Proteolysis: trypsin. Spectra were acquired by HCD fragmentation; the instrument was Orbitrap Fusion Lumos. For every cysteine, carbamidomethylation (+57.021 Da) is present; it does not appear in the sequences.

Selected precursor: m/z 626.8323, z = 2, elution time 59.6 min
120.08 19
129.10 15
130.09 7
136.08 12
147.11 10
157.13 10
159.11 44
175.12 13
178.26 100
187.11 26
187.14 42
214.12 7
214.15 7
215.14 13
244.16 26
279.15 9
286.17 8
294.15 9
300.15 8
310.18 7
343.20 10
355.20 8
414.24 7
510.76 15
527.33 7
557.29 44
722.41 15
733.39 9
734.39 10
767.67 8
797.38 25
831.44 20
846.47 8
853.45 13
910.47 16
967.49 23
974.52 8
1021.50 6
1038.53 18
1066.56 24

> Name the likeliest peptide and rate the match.
* SVVNMADIIYK | 0.99

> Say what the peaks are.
{"129.10": "y1-H2O", "130.09": "y1-NH3", "136.08": "imm. Y", "147.11": "y1", "159.11": "a2", "187.11": "b2", "286.17": "b3", "300.15": "internal-ADI", "310.18": "y2", "722.41": "y6", "853.45": "y7", "967.49": "y8", "1066.56": "y9"}

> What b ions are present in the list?
b2 and b3.

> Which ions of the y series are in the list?
y1, y2, y6, y7, y8 and y9.

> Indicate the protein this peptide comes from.
ADAM metallopeptidase domain 22 (ADAM22, A0A2I3M499, Papio anubis), residues 268 to 278.

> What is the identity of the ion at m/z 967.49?
Peak m/z 967.49 -> y8: the last 8 residues (NMADIIYK), charge 1+.